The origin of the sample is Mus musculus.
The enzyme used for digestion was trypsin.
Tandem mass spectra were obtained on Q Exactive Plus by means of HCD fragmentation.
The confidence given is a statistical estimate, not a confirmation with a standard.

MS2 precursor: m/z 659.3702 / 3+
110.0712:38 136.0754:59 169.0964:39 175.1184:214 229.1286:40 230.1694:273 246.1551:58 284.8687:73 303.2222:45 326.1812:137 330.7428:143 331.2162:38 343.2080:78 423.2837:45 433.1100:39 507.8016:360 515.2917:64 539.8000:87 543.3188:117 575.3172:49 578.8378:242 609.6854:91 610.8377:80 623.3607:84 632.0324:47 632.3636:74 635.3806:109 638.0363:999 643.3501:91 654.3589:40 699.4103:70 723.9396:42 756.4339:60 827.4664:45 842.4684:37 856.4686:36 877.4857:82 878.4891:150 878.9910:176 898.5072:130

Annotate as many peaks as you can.
y1	175.1184
y2	246.1551
y3	343.2080
y5	515.2917
y6	643.3501
y7	756.4339
y8	827.4664
y9	898.5072
b1	331.2162
b5++	539.8000
b6++	575.3172
b7++	610.8377
y2-NH3	229.1286
y3-NH3	326.1812
a1	303.2222
p-CH4SO+++	638.0363
cleaved tag	230.1694

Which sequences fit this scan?
(tmt)-TK(tmt)M(ox)QDAAIQATPAR 99%

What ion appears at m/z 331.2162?
What appears at m/z 331.2162 is b1, namely the first residue (T), charge 1+.

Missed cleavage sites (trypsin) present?
Missed after K2; count 1.

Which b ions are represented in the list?
b1, b5, b6 and b7.

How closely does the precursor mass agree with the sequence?
A theoretical m/z of 659.3715 puts the error at -2.0 ppm.